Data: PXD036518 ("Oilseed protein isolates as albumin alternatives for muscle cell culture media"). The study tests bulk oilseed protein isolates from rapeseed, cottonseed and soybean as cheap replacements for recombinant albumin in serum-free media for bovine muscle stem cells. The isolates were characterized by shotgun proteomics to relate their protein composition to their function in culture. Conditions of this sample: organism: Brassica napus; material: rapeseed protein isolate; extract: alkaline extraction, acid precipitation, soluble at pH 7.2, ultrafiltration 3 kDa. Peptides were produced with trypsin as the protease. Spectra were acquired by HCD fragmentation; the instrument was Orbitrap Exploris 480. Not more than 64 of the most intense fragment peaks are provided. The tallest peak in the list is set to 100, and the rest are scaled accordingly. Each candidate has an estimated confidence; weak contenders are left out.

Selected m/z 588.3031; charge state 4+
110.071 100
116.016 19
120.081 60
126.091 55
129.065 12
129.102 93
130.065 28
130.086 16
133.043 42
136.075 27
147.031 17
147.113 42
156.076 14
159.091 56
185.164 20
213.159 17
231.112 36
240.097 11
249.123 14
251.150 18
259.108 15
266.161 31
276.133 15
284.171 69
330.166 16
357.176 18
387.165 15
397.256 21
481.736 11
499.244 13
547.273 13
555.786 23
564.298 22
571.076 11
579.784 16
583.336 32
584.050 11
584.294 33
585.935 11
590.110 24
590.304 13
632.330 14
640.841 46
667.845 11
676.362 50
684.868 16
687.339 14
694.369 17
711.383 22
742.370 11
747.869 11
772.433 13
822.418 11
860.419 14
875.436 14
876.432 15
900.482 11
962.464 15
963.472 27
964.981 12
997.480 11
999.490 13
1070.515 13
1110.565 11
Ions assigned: 110.071: immonium H; 120.081: immonium F; 126.091: immonium K(ac)-NH3; 129.102: y1-H2O; 130.086: y1-NH3; 133.043: immonium C(cam); 147.113: y1; 159.091: immonium W; 251.150: internal-HL; 266.161: y2-H2O; 276.133: internal-FQ; 284.171: y2; 397.256: y3; 499.244: b8 2+; 547.273: b13 3+; 555.786: b9 2+; 583.336: y4; 584.050: prec-NH3 4+; 632.330: b10-NH3 2+; 640.841: b10 2+; 667.845: b11-NH3 2+; 676.362: b11 2+; 694.369: y5-NH3; 711.383: y5; 747.869: b12-NH3 2+; 822.418: y6-NH3; 860.419: b7; 875.436: b14-H2O 2+; 964.981: y15-NH3 2+; 997.480: b8; 999.490: y7; 1070.515: y8; 1110.565: b9
Call: KEFQQAQHLK[+42.0106]AC[+57.0215]QQWLHK
Probability: 90%
PTMs: acetylation on K10 and carbamidomethylation on C12
Observed mass: 2349.183 Da
Residues the ladder does not order: K1-Q7, C12-Q13